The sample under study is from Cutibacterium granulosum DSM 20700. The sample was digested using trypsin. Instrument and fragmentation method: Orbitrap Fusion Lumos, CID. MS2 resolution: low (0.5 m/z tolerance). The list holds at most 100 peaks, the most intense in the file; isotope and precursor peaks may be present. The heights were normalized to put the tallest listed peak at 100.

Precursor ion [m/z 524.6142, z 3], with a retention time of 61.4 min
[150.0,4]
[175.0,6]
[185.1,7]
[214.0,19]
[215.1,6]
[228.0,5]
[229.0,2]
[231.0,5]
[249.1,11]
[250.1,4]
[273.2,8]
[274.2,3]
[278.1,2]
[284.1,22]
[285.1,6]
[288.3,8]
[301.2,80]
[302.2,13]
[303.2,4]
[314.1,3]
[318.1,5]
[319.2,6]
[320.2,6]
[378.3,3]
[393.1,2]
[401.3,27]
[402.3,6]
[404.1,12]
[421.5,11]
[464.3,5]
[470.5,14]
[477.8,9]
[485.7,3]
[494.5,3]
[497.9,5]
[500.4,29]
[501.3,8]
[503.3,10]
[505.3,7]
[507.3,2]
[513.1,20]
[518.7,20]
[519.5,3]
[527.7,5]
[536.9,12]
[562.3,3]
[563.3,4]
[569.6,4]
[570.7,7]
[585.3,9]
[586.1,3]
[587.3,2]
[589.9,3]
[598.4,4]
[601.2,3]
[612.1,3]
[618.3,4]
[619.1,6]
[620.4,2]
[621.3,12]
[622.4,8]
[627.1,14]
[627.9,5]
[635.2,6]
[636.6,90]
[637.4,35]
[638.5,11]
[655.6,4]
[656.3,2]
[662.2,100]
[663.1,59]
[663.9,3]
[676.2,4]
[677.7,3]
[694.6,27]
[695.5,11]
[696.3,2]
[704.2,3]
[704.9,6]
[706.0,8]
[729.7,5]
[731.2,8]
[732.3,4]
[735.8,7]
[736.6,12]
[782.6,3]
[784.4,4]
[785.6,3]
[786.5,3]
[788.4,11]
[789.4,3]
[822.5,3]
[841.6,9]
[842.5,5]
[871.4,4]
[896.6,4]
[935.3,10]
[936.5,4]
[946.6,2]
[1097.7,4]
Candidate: YHCDVLGFHVLLR
Conf.: firm, 99%
Modifications: none; Elemental formula: C73H110N20O17S; Calculated monoisotopic mass: 1570.8079 Da; Precursor mass error: +8.2 ppm; Intensity explained: 42%; Bonds covered: 10 of 12; Protein: Methylmalonyl-CoA epimerase (H641_01898, U1FEA6); Position in protein: 28-40; Taxon: Cutibacterium granulosum; Order taken from the database: D4-V5, L12-R13
Fragment annotation:
- a2, 273.2
- y2, 288.3
- b2, 301.2
- y3, 401.3
- y3 iso1, 402.3
- b3, 404.1
- y7++, 421.5
- y12+++, 470.5
- y8++, 477.8
- y4, 500.4
- precursor-H2O+++, 518.7
- b9++, 536.9
- b5, 618.3
- y11++, 636.6
- y5, 637.4
- y5 iso1, 638.5
- y12++, 704.9
- y6, 784.4
- y6 iso1, 785.6
- b7, 788.4
- b7 iso1, 789.4
- y7, 841.6
- y7 iso1, 842.5
- b8, 935.3
- b8 iso1, 936.5